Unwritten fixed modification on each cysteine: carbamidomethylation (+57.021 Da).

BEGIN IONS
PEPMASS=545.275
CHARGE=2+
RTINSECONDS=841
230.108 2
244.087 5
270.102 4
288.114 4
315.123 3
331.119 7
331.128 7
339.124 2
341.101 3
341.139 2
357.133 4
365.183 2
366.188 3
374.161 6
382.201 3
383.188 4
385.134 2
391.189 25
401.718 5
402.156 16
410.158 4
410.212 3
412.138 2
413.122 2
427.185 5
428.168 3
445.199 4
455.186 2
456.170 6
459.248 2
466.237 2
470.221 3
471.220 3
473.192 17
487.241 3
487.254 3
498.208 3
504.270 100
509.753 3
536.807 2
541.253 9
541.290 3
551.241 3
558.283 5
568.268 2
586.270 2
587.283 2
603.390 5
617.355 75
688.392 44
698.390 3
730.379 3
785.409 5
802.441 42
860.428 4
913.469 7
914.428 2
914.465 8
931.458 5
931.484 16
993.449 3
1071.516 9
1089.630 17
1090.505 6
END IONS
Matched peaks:
m/z 391.19: y3
m/z 504.27: y4
m/z 617.36: y5
m/z 688.39: y6
m/z 802.44: y7
m/z 401.72: y7 2+
m/z 931.48: y8
m/z 466.24: y8 2+
m/z 509.75: y9 2+
m/z 288.11: b3
m/z 402.16: b4
m/z 473.19: b5
m/z 586.27: b6
m/z 374.16: y3-NH3
m/z 487.24: y4-NH3
m/z 785.41: y7-NH3
m/z 913.47: y8-H2O
m/z 270.10: b3-H2O
m/z 385.13: b4-NH3
m/z 455.19: b5-H2O
m/z 456.17: b5-NH3
m/z 568.27: b6-H2O
m/z 445.20: a5
m/z 558.28: a6
m/z 244.09: internal-EN
m/z 315.12: internal-ENA
m/z 331.12: internal-SEN
ID: ASENAILTDR - very strong
Chemical formula: C44H76N14O18
Calculated monoisotopic mass: 1088.5462 Da
Explained intensity: 73%
Bonds covered: 7 of 9
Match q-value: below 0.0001
Measured neutral mass: 1088.535 Da

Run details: Enzyme: trypsin.